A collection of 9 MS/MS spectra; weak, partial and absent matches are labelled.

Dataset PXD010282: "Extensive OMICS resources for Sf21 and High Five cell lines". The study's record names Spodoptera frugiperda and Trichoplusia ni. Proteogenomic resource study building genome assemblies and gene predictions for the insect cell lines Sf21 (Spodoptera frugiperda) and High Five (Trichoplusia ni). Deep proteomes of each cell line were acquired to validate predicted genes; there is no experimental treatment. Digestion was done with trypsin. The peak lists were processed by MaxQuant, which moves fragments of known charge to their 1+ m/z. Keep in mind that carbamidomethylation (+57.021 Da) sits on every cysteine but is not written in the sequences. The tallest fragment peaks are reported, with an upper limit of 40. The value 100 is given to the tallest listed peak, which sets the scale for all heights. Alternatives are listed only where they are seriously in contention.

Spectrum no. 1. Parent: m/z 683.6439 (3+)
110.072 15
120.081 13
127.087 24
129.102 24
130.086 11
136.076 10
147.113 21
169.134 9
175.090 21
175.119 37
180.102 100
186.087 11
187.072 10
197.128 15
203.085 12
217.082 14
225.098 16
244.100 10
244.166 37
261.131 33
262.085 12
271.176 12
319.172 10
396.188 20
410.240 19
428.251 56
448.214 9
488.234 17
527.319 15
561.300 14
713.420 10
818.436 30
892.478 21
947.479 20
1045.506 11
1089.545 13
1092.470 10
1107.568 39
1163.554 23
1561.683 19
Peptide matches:
1. EGEGSSEADANINTLTSSHK with an M+2 precursor [0.25]
2. EGEGSSEADAN(+0.98)INTLTSSHK with an M+1 precursor [0.20]
3. EDDQIKEEDKGDSQTSPK [0.15]
4. EGEGSSEADANIN(+0.98)TLTSSHK with an M+1 precursor [0.15]
Neutral mass: 2047.910 Da (M+2 peak)
Peak identities (first sequence): y1 +K (147.113); b2 +EG (187.072); y1-H2O (129.102); y1-NH3 (130.086); imm H (110.072)

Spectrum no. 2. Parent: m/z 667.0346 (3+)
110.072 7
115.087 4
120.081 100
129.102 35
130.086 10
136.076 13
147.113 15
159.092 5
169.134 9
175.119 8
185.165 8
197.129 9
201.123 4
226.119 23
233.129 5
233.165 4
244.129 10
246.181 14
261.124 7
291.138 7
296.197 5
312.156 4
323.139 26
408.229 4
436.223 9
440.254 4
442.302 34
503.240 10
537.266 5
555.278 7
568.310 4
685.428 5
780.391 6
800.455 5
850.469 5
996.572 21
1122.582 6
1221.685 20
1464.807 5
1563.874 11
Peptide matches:
1. (+27.99)-FFIVDKPQPVDKDPVVK [0.85]
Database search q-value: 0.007; Species: Spodoptera frugiperda; Neutral mass: 1998.082 Da; Order taken from the database: F1-F2, D5-K6, P7-Q8, P9-V10, K12-D13, P14-V15
Peak identities: y1 +K (147.113); y2 +V (246.181); y4 +PV (442.302); y6 +KD (685.428); y7 +D (800.455); y9 +PV (996.572); y11 +PQ (1221.685); y13 +DK (1464.807); y14 +V (1563.874); b2 +(+27.99)-FF (323.139); b3 +I (436.223); y1-H2O (129.102); y1-NH3 (130.086); a3 (408.229); int PV-CO (169.134); int PV (197.129); int PQ (226.119); int DK (244.129); int PVV (296.197); int PVD (312.156); int VDKP (440.254); int PQPVD (537.266); int PVDKD (555.278); imm F (120.081)

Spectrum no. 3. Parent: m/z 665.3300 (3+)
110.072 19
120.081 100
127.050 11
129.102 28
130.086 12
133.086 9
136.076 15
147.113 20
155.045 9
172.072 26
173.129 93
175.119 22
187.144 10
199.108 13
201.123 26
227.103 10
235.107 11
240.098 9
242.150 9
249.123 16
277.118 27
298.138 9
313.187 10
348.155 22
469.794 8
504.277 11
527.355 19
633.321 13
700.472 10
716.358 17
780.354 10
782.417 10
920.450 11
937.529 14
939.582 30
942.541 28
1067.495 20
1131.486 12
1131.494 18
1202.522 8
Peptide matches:
1. QTRPPTTLNGFM(+15.99)EESLR with an M+1 precursor [0.40]
2. QTRPPTTLN(+0.98)GFM(+15.99)EESLR [0.40]
Neutral mass: 1992.968 Da (M+1 peak)
Peak identities (first sequence): y1 +R (175.119); y4 +ESL (504.277); y5 +E (633.321); y6 +M(+15.99) (780.354); b7 (782.417); y6-CH4SO (716.358); y8-CH4SO (920.450); imm F (120.081)

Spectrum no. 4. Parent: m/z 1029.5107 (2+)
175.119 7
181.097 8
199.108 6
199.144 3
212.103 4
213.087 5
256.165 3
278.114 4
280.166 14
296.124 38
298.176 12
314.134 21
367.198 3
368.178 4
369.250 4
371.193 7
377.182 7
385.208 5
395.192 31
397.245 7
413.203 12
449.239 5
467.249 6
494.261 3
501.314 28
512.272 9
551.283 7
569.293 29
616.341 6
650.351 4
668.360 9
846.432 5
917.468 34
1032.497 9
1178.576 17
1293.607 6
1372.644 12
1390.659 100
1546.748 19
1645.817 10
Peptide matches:
1. DPTVVGVPN(+0.98)FNATEDAAALR [0.55]
2. DPTVVGVPNFN(+0.98)ATEDAAALR [0.45]
Neutral mass: 2057.007 Da
Peak identities (first sequence): y1 +R (175.119); y5 (501.314); y6 +D (616.341); y8 +TE (846.432); y9 +A (917.468); y11 +FN (1178.576); y12 +N(+0.98) (1293.607); y13 +P (1390.659); y15 +GV (1546.748); y16 +V (1645.817); b2 +DP (213.087); b3 +T (314.134); b4 +V (413.203); b5 +V (512.272); b6 +G (569.293); b7 +V (668.360); y13-H2O (1372.644); b3-H2O (296.124); b4-H2O (395.192); b5-H2O (494.261); b6-H2O (551.283); b7-H2O (650.351); a4 (385.208); int PT-H2O (181.097); int PT (199.108); int VV (199.144); int VVG (256.165); int PTV-H2O (280.166); int PTV (298.176); int PTVV (397.245)

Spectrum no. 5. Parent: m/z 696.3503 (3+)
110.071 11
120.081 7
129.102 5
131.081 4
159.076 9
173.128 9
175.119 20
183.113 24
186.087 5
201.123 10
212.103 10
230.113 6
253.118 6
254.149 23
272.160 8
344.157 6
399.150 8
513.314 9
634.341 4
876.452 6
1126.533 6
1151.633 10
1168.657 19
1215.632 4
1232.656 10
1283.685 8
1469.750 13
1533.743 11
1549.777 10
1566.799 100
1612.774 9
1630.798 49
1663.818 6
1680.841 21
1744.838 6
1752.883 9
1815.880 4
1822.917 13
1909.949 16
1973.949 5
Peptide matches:
1. ISAANPGEDW(+31.99)M(+15.99)VVRPLQR [0.85]
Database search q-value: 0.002; Neutral mass: 2086.029 Da; Order taken from the database: G7-D9, W10-R14, P15-Q17
Peak identities: y1 +R (175.119); y4 +PLQ (513.314); y9 (1232.656); y12 +GED (1533.743); y13 +P (1630.798); y14 +N (1744.838); y15 +A (1815.880); y17 +SA (1973.949); b2 +IS (201.123); b3 +A (272.160); y9-CH4SO (1168.657); y9-NH3 (1215.632); y10-CH4SO (1283.685); y12-CH4SO (1469.750); y13-CH4SO (1566.799); y13-H2O (1612.774); y14-CH4SO (1680.841); y16-CH4SO (1822.917); y17-CH4SO (1909.949); b2-H2O (183.113); b3-H2O (254.149); a2 (173.128); int SAA-H2O (212.103); int SAA (230.113); int SAAN (344.157); int PGED (399.150)

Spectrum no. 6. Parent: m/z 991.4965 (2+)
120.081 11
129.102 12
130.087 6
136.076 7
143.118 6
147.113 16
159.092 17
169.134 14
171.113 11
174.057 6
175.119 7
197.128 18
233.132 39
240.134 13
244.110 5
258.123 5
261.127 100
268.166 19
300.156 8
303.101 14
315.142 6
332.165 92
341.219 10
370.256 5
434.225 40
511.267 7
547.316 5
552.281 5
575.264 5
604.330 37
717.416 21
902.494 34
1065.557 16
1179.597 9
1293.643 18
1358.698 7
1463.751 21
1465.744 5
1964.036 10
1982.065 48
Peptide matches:
1. M(+15.99)LAWGLNNYGQLGITGEK with an M+1 precursor [0.99]
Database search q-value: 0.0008; Neutral mass: 1980.978 Da (M+1 peak); Order taken from the database: M1-L2, G10-Q11, G13-I14, T15-E17
Peak identities: y1 +K (147.113); y4 +TGE (434.225); y6 +GI (604.330); y7 +L (717.416); y9 +GQ (902.494); y10 +Y (1065.557); y11 +N (1179.597); y12 +N (1293.643); y14 +GL (1463.751); b2 +M(+15.99)L (261.127); b3 +A (332.165); b5 +WG (575.264); y1-H2O (129.102); y1-NH3 (130.087); b2-CH4SO (197.128); b3-CH4SO (268.166); b5-CH4SO (511.267); a2 (233.132); int GL-CO (143.118); int GL (171.113); int WG (244.110); int AW (258.123); imm Y (136.076); imm W (159.092)

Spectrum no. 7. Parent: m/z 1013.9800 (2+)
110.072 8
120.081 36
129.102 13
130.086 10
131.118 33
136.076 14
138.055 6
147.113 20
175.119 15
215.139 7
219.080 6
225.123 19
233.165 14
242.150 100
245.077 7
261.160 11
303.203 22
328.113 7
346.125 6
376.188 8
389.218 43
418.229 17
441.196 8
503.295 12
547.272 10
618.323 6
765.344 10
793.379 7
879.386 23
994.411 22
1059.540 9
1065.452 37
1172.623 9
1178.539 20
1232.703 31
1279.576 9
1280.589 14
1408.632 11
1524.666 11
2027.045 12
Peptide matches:
1. LQFLDETLADNSMEDGVK with an M+2 precursor [0.99]
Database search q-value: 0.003; Neutral mass: 2025.945 Da (M+2 peak); Order taken from the database: L1-Q2, L4-D5, S12-M13, G16-V17
Peak identities: y1 +K (147.113); y3 +GV (303.203); y4 +D (418.229); y5 +E (547.272); y7 +SM (765.344); y8 +N (879.386); y9 +D (994.411); y10 +A (1065.452); y11 +L (1178.539); y12 +T (1279.576); y13 +E (1408.632); b2 +LQ (242.150); b3 +F (389.218); y1-H2O (129.102); y1-NH3 (130.086); b2-NH3 (225.123); int TL (215.139); int SM (219.080); int FL-CO (233.165); int DE (245.077); int FL (261.160); int DET-H2O (328.113); int DET (346.125); int FLD (376.188); imm F (120.081); y12 13C (1280.589)

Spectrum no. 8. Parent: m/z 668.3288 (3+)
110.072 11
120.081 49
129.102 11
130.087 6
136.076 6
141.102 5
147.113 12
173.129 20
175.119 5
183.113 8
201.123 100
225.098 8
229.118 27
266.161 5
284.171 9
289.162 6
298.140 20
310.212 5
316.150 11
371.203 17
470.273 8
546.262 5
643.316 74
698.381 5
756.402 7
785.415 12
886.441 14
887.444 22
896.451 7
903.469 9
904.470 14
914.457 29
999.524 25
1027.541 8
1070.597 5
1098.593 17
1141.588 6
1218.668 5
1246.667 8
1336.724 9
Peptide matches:
1. DLSLN(+0.98)GFNNIESDIVSHK [0.75]
2. DLSLNGFN(+0.98)NIESDIVSHK [0.10]
Species: Spodoptera frugiperda; Neutral mass: 2001.965 Da
Peak identities (first sequence): y1 +K (147.113); y2 +H (284.171); y3 +S (371.203); y4 +V (470.273); y6 +DI (698.381); y7 +S (785.415); y8 +E (914.457); y9 +I (1027.541); y10 +N (1141.588); b2 +DL (229.118); b3 +S (316.150); y1-H2O (129.102); y1-NH3 (130.087); y2-H2O (266.161); y8-H2O (896.451); b3-H2O (298.140); a2 (201.123); int SH (225.098); imm H (110.072); imm F (120.081)

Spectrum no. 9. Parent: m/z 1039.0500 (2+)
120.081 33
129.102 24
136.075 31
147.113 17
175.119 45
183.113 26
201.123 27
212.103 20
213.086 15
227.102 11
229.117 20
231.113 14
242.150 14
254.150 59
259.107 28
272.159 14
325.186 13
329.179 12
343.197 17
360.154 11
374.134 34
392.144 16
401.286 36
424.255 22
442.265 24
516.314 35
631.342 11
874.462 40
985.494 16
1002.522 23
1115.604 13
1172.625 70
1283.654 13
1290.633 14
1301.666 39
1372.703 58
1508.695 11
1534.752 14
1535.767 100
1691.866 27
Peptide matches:
1. VTALGVYAEGLQGSVDDLLR with an M+1 precursor [0.99]
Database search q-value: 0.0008; Neutral mass: 2076.085 Da (M+1 peak); Order taken from the database: V1-T2, G13-V15
Peak identities: y1 +R (175.119); y3 +LL (401.286); y4 +D (516.314); y5 +D (631.342); y8 +GSV (874.462); y9 +Q (1002.522); y10 +L (1115.604); y11 +G (1172.625); y12 +E (1301.666); y13 +A (1372.703); y14 +Y (1535.767); y16 +GV (1691.866); b2 +VT (201.123); b3 +A (272.159); b5 +LG (442.265); y9-NH3 (985.494); y12-H2O (1283.654); b2-H2O (183.113); b3-H2O (254.150); b5-H2O (424.255); int DL (229.117); int LQ (242.150); int TALG (343.197); imm Y (136.075)